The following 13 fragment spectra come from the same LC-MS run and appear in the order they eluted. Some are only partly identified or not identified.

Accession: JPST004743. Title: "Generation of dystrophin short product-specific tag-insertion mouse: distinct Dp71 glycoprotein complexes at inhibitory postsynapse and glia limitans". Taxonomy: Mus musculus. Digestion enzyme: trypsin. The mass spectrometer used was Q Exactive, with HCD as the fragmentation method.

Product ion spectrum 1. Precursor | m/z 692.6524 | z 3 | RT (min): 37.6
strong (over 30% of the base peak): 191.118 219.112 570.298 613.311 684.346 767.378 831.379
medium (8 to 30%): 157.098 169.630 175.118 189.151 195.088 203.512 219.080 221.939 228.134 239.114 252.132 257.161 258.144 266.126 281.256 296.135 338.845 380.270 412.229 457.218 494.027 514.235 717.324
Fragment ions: y3 +HQK 412.229, y5 +AS 570.298, b2 +AF 219.112, b4 +TH 457.218, b5 +G 514.235, b6 +V 613.311, b7 +A 684.346, b8 +M[Oxidation] 831.379, y2-H2O 257.161, y2-NH3 258.144, y7-CH4SO 767.378, a2 191.118, internal GV 157.098, internal HG 195.088, internal AM[Oxidation] 219.080, internal GVA 228.134, internal TH 239.114, internal HQ 266.126, internal THG 296.135
Shortlist:
* AFTHGVAM[Oxidation]SGGGGVNM[Oxidation]ASHQK, probable

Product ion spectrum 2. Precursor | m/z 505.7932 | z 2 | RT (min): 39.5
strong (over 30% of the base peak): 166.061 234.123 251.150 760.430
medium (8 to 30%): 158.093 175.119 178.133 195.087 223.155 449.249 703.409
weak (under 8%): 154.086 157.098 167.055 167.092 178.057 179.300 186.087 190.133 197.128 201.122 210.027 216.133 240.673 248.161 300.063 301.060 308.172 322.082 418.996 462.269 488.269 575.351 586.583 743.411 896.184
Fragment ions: y1 +R 175.119, y4 +SSL 462.269, y5 +L 575.351, y6 +Q 703.409, y7 +G 760.430, y8++ +H 449.249, b2 +LH 251.150, b3 +G 308.172, y1-NH3 158.093, y7-NH3 743.411, a2 223.155, internal HG-CO 167.092, internal GQ 186.087, internal HG 195.087, internal LS 201.122
Shortlist:
* LHGQLSSLR, confident

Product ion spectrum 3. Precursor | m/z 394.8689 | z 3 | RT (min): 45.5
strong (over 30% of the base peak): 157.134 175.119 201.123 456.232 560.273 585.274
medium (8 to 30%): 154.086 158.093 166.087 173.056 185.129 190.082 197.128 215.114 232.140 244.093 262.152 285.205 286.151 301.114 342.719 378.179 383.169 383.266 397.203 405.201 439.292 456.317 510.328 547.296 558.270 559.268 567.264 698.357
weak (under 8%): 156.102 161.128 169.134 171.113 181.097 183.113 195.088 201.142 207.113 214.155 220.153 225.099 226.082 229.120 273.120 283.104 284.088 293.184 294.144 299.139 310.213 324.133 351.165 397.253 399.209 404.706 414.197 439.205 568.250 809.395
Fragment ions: y1 +R 175.119, y2 +S 262.152, y3 +H 399.209, y4 +G 456.232, y5 +E 585.274, y6 +L 698.357, b2 +AL 185.129, y1-NH3 158.093, y4-NH3 439.205, y5-H2O 567.264, y5-NH3 568.250, y7-NH3 809.395, y7-H2O++ 404.706, y7-NH3++ 405.201, a2 157.134, a3 214.155, internal LG 171.113, internal GD 173.056, internal GH 195.088, internal HS 225.099, internal DQ 244.093, internal GDQ 301.114, internal EGH 324.133, internal LGDQ 414.197
Shortlist:
* ALGDQLEGHSR, confident

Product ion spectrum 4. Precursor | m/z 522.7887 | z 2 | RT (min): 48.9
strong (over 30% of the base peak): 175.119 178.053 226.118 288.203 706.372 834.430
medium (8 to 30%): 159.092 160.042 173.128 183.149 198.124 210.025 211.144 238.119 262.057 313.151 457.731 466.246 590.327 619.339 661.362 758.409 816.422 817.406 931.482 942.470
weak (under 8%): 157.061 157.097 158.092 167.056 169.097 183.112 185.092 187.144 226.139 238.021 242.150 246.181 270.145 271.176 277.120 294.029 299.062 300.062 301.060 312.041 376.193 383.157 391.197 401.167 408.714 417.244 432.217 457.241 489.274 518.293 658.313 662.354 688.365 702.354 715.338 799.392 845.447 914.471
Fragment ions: y1 +R 175.119, y2 +L 288.203, y3 +E 417.244, y4 +T 518.293, y5 +T 619.339, y6 +S 706.372, y7 +Q 834.430, y8 +P 931.482, y8++ 466.246, b2 +IP 211.144, y1-NH3 158.092, y2-NH3 271.176, y6-H2O 688.365, y7-H2O 816.422, y7-NH3 817.406, y7-H2O++ 408.714, y8-H2O++ 457.241, y8-NH3++ 457.731, a2 183.149, internal PQ-CO 198.124, internal PQ 226.118, internal PQS 313.151
Shortlist:
* IPQSTTELR, confident

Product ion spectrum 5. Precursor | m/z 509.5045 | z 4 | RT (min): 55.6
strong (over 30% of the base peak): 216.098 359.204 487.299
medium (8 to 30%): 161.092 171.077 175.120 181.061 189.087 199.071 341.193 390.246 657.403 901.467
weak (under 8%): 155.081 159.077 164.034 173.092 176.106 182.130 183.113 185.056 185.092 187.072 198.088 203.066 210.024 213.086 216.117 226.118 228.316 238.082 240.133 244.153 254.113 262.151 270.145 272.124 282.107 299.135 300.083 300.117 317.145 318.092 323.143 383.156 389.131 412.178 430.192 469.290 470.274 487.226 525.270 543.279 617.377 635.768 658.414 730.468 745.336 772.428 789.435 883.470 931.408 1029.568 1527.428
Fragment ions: y3 +SRK 390.246, y4 +P 487.299, y4++ 244.153, y6 +GI 657.403, y7 +D 772.428, y8 +E 901.467, y9 +K 1029.568, b2 +SQ 216.098, b3 +T 317.145, y4-H2O 469.290, y4-NH3 470.274, y8-H2O 883.470, b2-H2O 198.088, b2-NH3 199.071, b3-H2O 299.135, b3-NH3 300.117, internal TA-H2O 155.081, internal AD-CO 159.077, internal TS-CO 161.092, internal TS-H2O 171.077, internal TA 173.092, internal DS-H2O 185.056, internal PS 185.092, internal AD 187.072, internal TS 189.087, internal DS 203.066, internal DSD-H2O 300.083, internal DSD 318.092, internal PSR 341.193, internal ADSD 389.131, internal KEDG 430.192
Shortlist:
* SQTSTADSDLKEDGIPSRK, probable

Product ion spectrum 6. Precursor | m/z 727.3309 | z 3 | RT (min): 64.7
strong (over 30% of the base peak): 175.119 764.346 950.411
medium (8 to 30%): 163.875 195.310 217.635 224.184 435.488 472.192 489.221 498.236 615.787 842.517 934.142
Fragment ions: y1 +R 175.119, y4 +PGC[Carbamidomethyl] 489.221, y6 +QF 764.346, y8 +GE 950.411, b10++ 615.787, y4-NH3 472.192
Shortlist:
* RSEQLREESDGEQFPGC[Carbamidomethyl]R, possible

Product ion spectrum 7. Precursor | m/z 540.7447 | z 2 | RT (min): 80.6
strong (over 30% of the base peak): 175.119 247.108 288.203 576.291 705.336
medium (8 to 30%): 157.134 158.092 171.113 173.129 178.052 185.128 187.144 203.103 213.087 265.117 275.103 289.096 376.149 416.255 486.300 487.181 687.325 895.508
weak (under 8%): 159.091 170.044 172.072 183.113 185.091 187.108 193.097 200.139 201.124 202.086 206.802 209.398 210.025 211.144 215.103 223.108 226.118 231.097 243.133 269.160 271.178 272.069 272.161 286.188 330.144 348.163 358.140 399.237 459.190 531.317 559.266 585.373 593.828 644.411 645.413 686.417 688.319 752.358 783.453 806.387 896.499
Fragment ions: y1 +R 175.119, y2 +L 288.203, y4 +C[Carbamidomethyl]Q 576.291, y5 +E 705.336, y6 +T 806.387, b2 +[Gln->pyro-Glu]-QY 275.103, b3 +T 376.149, y1-NH3 158.092, y2-NH3 271.178, y3-NH3 399.237, y4-NH3 559.266, y5-H2O 687.325, b3-H2O 358.140, b4-H2O 487.181, a2 247.108, internal TE-CO 203.103, internal TE-H2O 213.087, internal TE 231.097, internal YT 265.117, internal C[Carbamidomethyl]Q 289.096
Shortlist:
* [Gln->pyro-Glu]-QYTEC[Carbamidomethyl]QLR, confident

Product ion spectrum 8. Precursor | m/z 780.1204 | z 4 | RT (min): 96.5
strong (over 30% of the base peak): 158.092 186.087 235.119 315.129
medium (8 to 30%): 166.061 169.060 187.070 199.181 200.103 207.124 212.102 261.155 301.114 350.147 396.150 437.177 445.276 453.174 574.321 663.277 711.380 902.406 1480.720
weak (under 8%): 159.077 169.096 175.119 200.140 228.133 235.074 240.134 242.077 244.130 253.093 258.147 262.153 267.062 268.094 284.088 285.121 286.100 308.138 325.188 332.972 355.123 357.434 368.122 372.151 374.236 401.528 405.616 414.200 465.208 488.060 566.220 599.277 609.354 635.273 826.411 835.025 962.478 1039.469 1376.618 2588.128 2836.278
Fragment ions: y2 +NK 261.155, y3 +L 374.236, y4 +A 445.276, y5 +E 574.321, y6 +H 711.380, y7 +D 826.411, y13 1480.720, b2 +NA 186.087, b3 +D 301.114, b4 +A 372.151, b6 +QV 599.277, y2-NH3 244.130, b2-NH3 169.060, b3-NH3 284.088, b4-NH3 355.123, a2 158.092, internal AD-CO 159.077, internal PA 169.096, internal AD 187.070, internal AQ 200.103, internal QV-CO 200.140, internal PH-CO 207.124, internal PN 212.102, internal QV 228.133, internal PH 235.119, internal PAA 240.134, internal HD 253.093, internal DAQ 315.129, internal QVP 325.188, internal PHD 350.147, internal DAQV 414.200, internal PHDS 437.177, internal DHEA 453.174, internal PHDSPE 663.277
Shortlist:
* NADAQVPHDSPEPAAHPNLC[Carbamidomethyl]GIDHEALNK, probable

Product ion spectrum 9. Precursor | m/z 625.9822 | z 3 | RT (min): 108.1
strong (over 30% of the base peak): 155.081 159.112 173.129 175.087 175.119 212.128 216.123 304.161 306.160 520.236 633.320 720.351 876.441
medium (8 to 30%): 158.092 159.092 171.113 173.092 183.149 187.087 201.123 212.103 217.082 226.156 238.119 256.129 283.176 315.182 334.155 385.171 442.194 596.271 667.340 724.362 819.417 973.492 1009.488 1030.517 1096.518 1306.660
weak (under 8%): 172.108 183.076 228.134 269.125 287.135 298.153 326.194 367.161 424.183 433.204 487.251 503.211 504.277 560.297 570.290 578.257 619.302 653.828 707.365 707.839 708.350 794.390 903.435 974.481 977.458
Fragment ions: y1 +R 175.119, y2 +E 304.161, y3 +E 433.204, y4 +S 520.236, y5 +I 633.320, y6 +S 720.351, y7 +V 819.417, y8 +G 876.441, y9 +P 973.492, y9++ 487.251, y10 +G 1030.517, y14++ 707.839, b2 +FW 334.155, b8 903.435, y1-NH3 158.092, y2-NH3 287.135, y4-NH3 503.211, a2 306.160, internal PG 155.081, internal SI-CO 173.129, internal SI 201.123, internal GPG 212.103, internal SE 217.082, internal KP 226.156, internal PGT-H2O 238.119, internal PGT 256.129, internal KPG 283.176, internal WK 315.182, internal PGTE 385.171, internal PGTEG 442.194, imm W 159.092
Shortlist:
* FWKPGTEGPGVSISEER, confident

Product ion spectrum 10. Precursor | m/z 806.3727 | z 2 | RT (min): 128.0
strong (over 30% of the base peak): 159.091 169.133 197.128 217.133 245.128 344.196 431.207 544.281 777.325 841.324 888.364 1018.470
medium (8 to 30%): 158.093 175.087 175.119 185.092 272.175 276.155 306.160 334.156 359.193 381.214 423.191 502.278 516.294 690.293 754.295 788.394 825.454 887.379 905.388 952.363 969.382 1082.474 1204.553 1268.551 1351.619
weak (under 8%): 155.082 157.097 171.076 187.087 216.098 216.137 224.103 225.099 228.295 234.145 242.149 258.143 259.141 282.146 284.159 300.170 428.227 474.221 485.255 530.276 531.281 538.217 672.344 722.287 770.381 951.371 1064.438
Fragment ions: y2 +EK 276.155, y3 +M[Oxidation] 423.191, y4 +D 538.217, y6 +SE 754.295, y7 +S 841.324, y8 +Q 969.382, y9 +L 1082.474, y10 +W 1268.551, b2 +VP 197.128, b3 +F 344.196, b4 +W 530.276, y2-H2O 258.143, y3-CH4SO 359.193, y4-CH4SO 474.221, y6-CH4SO 690.293, y7-CH4SO 777.325, y8-CH4SO 905.388, y8-H2O 951.371, y8-NH3 952.363, y9-CH4SO 1018.470, y10-CH4SO 1204.553, y11-CH4SO 1351.619, a2 169.133, a4 502.278, internal WLQ 428.227, internal PFW 431.207, imm W 159.091
Shortlist:
* VPFWLQSSEDM[Oxidation]EK, confident

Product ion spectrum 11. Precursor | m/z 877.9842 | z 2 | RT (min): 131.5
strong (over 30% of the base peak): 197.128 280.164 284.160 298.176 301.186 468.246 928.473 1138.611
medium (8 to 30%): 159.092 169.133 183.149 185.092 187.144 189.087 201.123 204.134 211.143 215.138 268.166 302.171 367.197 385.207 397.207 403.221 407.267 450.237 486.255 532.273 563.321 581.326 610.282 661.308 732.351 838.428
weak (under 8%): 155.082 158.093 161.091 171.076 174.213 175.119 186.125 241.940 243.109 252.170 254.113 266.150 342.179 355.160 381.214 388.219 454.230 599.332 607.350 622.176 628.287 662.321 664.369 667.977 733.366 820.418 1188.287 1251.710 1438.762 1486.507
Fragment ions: y2 +GK 204.134, y3 +P 301.186, y4 +S 388.219, y6 +GS 532.273, y7 +E 661.308, y8 +A 732.351, y10 +PV 928.473, y12 +PL 1138.611, b2 +ST 189.087, b3 +L 302.171, b4 +T 403.221, y2-H2O 186.125, b2-H2O 171.076, b3-H2O 284.160, b4-H2O 385.207, b5-H2O 486.255, a2 161.091, internal PG 155.082, internal PV-CO 169.133, internal LP-CO 183.149, internal SP 185.092, internal TL-CO 187.144, internal PV 197.128, internal LP 211.143, internal TL 215.138, internal PVA 268.166, internal PVAE 397.207, internal PLPV 407.267, internal PVAEG 454.230
Shortlist:
* STLTTLPLPVAEGSSPGK, confident

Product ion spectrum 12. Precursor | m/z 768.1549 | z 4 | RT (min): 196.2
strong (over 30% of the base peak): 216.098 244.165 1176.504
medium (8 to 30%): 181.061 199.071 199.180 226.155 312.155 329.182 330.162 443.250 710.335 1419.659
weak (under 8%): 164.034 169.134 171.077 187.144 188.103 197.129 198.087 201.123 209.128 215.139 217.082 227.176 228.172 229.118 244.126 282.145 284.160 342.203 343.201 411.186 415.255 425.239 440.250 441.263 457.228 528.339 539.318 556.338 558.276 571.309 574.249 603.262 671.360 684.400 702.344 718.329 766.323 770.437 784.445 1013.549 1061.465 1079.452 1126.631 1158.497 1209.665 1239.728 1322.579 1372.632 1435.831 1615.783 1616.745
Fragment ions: y2 +PK 244.165, y6 718.329, y12 1419.659, y12++ 710.335, y14 +PV 1615.783, b2 +SQ 216.098, b3 +L 329.182, y2-H2O 226.155, b2-H2O 198.087, b2-NH3 199.071, b3-NH3 312.155, b4-NH3 425.239, a2 188.103, internal PV-CO 169.134, internal IT-CO 187.144, internal PV 197.129, internal LI-CO 199.180, internal DI-CO 201.123, internal IT 215.139, internal TD 217.082, internal LI 227.176, internal VK 228.172, internal DI 229.118, internal PPS 282.145, internal DII 342.203, internal PPSE 411.186, internal VKDP 440.250, internal LITD 443.250, internal DIID 457.228, internal PPSEY 574.249, internal PPSEYK 702.344
Shortlist:
* SQLITDIIDIVKDPVPPSEYKTEEDPK, possible

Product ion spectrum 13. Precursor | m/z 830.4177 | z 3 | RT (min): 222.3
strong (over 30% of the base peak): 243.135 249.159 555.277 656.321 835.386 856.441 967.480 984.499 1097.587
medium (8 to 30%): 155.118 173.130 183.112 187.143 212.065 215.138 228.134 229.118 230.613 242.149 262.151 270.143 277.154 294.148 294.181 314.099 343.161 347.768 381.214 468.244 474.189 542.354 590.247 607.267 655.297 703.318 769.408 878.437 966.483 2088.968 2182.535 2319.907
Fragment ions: y2 +FK 294.181, y3 +S 381.214, y4 +S 468.244, y5 +S 555.277, y6 +T 656.321, y7 +L 769.408, y8 +S 856.441, y9 +Q 984.499, y10 +L 1097.587, b2 +IY 277.154, b5 +SEN 607.267, b7 +LD 835.386, y9-H2O 966.483, y9-NH3 967.480, b5-NH3 590.247, a2 249.159, internal LT-CO 187.143, internal LT 215.138, internal NL 228.134, internal LD 229.118, internal LQ 242.149, internal LE 243.135, internal NLD 343.161
Shortlist:
* IYSENLDLEDSLLQSLTSSSFK, confident